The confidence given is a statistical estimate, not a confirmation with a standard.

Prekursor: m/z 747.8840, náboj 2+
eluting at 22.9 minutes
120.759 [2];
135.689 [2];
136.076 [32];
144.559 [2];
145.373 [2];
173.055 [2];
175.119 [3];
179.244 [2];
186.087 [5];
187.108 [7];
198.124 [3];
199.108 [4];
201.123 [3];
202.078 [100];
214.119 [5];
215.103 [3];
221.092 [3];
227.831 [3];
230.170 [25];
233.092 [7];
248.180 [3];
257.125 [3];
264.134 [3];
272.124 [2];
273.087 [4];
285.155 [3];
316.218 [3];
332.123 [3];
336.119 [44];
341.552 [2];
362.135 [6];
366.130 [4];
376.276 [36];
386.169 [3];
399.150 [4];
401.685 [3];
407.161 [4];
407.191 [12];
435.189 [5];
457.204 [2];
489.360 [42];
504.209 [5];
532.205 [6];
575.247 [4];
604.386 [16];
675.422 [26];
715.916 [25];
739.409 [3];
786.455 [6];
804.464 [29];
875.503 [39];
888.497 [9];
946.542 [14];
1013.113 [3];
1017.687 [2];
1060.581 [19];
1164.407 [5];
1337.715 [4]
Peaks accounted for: y1 +K(tmt) = 376.276; y2 +I = 489.360; y3 +D = 604.386; y4 +A = 675.422; y5 +E = 804.464; y6 +A = 875.503; y7 +A = 946.542; y8 +N = 1060.581; b2 +YG = 221.092; b3 +D = 336.119; b4 +V = 435.189; y5-H2O = 786.455; b5-NH3 = 532.205; a4 = 407.191; int. GD = 173.055; int. NA = 186.087; int. DV-CO = 187.108; int. VN = 214.119; int. DV = 215.103; int. NAA = 257.125; int. GDV = 272.124; int. VNA = 285.155; int. GDVN = 386.169; imm. Y = 136.076; cleaved tag = 230.170
Likeliest peptide: YGDVNAAEADIK(tmt) - firm
Calculated monoisotopic mass: 1493.7565 Da
Precursor mass error: -2.0 ppm
Explained intensity: 62%
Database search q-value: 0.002

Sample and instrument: The origin of the sample is Chryseobacterium sp. P567. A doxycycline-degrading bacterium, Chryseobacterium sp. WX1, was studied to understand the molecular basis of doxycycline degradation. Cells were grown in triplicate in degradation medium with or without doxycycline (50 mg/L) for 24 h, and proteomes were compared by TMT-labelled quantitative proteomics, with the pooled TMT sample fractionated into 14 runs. The sample: strain: WX1; material: cells; time: 24 h; medium: doxycycline degradation medium. Proteins were subjected to digestion with trypsin. Instrument: Orbitrap Exploris 480, HCD.